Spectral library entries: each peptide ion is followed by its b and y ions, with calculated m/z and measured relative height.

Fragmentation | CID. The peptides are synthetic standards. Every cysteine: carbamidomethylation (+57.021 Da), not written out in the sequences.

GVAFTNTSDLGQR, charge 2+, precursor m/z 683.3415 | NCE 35
(991.480,100) (y9)
(569.778,89) (y10²⁺)
(605.297,89) (y11²⁺)
(890.433,85) (y8)
(675.342,83) (y6)
(360.199,53) (y3)
(776.390,51) (y7)
(473.283,43) (y4)
(588.310,43) (y5)
(1006.484,30) (b10)
(476.250,28) (b5)
(893.400,26) (b9)
(1138.549,26) (y10)
(228.134,13) (b3)
(590.293,13) (b6)
(1191.564,13) (b12)
(375.203,11) (b4)
(496.244,9) (y9²⁺)
(778.373,9) (b8)
(303.178,6) (y2)
(1209.586,6) (y11)
(1063.505,4) (b11)

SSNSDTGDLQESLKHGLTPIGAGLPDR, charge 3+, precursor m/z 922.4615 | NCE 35
(895.500,100) (y9)
(1138.106,81) (y22²⁺)
(1087.582,66) (y21²⁺)
(1001.558,58) (y19²⁺)
(1195.619,42) (y23²⁺)
(1239.135,37) (y24²⁺)
(1296.133,37) (b26²⁺)
(996.547,35) (y10)
(1166.653,29) (y12)
(885.419,28) (b17²⁺)
(652.359,23) (y13²⁺)
(685.363,23) (y7)
(880.986,21) (y17²⁺)
(816.465,20) (y16²⁺)
(1059.071,20) (y20²⁺)
(935.943,14) (b18²⁺)
(1303.712,14) (y13)
(716.407,12) (y14²⁺)
(1041.011,11) (b20²⁺)
(557.304,10) (y5)
(1109.631,10) (y11)
(877.353,9) (b9)
(764.269,8) (b8)
(1190.093,8) (b24²⁺)
(491.173,7) (b5)
(798.447,7) (y8)
(387.199,6) (y3)
(800.366,6) (b15²⁺)
(1134.455,6) (b11)
(448.253,5) (y9²⁺)
(498.777,5) (y10²⁺)
(592.221,5) (b6)
(628.341,5) (y6)
(772.949,5) (y15²⁺)
(828.877,5) (b16²⁺)
(945.016,5) (y18²⁺)
(984.469,5) (b19²⁺)
(1105.040,4) (b22²⁺)
(376.146,3) (b4)
(649.242,3) (b7)
(1069.522,3) (b21²⁺)
(1462.666,3) (b14)
(500.283,2) (y4)
(583.830,2) (y12²⁺)
(1005.412,2) (b10)
(1133.551,2) (b23²⁺)
(1221.487,2) (b12)
(1334.571,2) (b13)
(1431.807,2) (y14)
(1769.830,2) (b17)
(1870.878,2) (b18)
(290.146,1) (y2)

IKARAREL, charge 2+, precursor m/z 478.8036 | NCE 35
(422.262,100) (y7²⁺)
(413.256,20) (b7²⁺)
(348.735,7) (b6²⁺)
(358.214,3) (y6²⁺)
(469.325,2) (b4)
(488.283,2) (y4)

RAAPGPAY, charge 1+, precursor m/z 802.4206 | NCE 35
(504.245,100) (y5)
(621.347,48) (b7)
(575.282,32) (y6)
(350.171,19) (y3)
(299.183,17) (b3)
(453.257,16) (b5)
(407.193,8) (y4)
(550.310,5) (b6)
(228.146,2) (b2)
(646.320,1) (y7)

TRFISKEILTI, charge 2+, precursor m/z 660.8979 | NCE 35
(595.351,100) (b10²⁺)
(518.309,91) (b4)
(544.827,81) (b9²⁺)
(975.562,61) (b8)
(488.285,60) (b8²⁺)
(605.341,41) (b5)
(1088.646,39) (b9)
(862.478,33) (b7)
(733.436,32) (b6)
(233.150,17) (y2)
(431.743,16) (b7²⁺)
(803.487,16) (y7)
(258.156,15) (b2)
(405.224,9) (b3)
(346.234,7) (y3)
(1063.640,7) (y9)
(459.318,5) (y4)
(588.360,5) (y5)
(532.324,4) (y9²⁺)
(716.455,4) (y6)
(358.731,3) (y6²⁺)
(367.221,3) (b6²⁺)
(610.374,3) (y10²⁺)
(916.571,1) (y8)

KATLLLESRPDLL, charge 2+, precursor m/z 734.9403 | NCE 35
(613.367,100) (y5)
(942.525,93) (y8)
(829.441,69) (y7)
(700.399,58) (y6)
(669.393,57) (b12²⁺)
(1055.609,50) (y9)
(1012.615,46) (b9)
(640.439,25) (b6)
(769.482,23) (b7)
(1269.741,21) (y11)
(527.355,20) (b5)
(1340.778,20) (y12)
(457.266,19) (y4)
(1168.694,15) (y10)
(856.514,9) (b8)
(414.271,8) (b4)
(506.811,6) (b9²⁺)
(528.308,4) (y9²⁺)
(584.850,4) (y10²⁺)
(301.187,3) (b3)
(245.186,2) (y2)
(555.338,2) (b10²⁺)
(670.893,2) (y12²⁺)
(1224.695,2) (b11)

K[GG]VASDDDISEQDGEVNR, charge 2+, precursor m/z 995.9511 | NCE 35
(1033.454,100) (y9)
(1649.688,73) (y15)
(574.294,70) (y5)
(958.448,55) (b8)
(1578.651,48) (y14)
(1417.608,41) (b12)
(1146.539,36) (y10)
(817.380,34) (y7)
(689.321,30) (y6)
(1261.566,30) (y11)
(1376.592,30) (y12)
(946.422,23) (y8)
(845.364,22) (b7)
(1174.522,20) (b10)
(413.251,18) (b3)
(1302.581,18) (b11)
(388.230,17) (y3)
(1491.619,16) (y13)
(342.214,13) (b2)
(730.337,13) (b6)
(615.310,11) (b5)
(1045.480,11) (b9)
(1603.672,11) (b14)
(1702.740,10) (b15)
(500.283,7) (b4)
(1816.783,5) (b16)
(517.273,4) (y4)
(289.162,3) (y2)
(1474.629,3) (b13)
(1748.757,3) (y16)
(587.765,2) (b10²⁺)
(825.348,1) (y15²⁺)

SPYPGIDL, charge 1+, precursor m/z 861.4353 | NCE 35
(514.287,100) (y5)
(677.350,38) (y6)
(615.314,21) (b6)
(730.341,14) (b7)
(348.155,2) (b3)
(502.230,2) (b5)